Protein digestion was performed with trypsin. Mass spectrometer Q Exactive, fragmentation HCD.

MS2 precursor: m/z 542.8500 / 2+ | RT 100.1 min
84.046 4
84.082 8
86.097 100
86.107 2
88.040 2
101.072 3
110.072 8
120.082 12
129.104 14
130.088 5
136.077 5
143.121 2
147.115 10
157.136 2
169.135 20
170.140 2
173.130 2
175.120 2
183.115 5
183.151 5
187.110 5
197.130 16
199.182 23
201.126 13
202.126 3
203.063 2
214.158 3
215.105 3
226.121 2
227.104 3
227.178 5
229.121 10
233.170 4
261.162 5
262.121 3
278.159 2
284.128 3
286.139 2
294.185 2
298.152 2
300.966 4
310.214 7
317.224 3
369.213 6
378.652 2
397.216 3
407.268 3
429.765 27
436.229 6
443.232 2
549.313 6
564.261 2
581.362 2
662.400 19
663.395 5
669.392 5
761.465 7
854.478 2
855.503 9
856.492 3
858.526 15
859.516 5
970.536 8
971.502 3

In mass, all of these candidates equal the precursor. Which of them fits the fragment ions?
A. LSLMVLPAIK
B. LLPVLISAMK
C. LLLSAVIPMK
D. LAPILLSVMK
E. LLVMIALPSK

Answer: B

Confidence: 99%
Peak identities: 84.082 is imm(K-NH3), 86.097 is imm(L/I), 129.104 is y1-H2O, 130.088 is y1-NH3, 147.115 is y1, 169.135 is int PV-CO, 170.140 is int PV-CO isotope, 173.130 is int IS-CO, 183.115 is int IS-H2O, 197.130 is int PV, 199.182 is a2, 201.126 is int IS, 202.126 is int IS isotope, 227.178 is b2, 278.159 is y2, 310.214 is int LPV, 429.765 is y8++, 436.229 is y4, 549.313 is y5, 662.400 is y6, 761.465 is y7, 858.526 is y8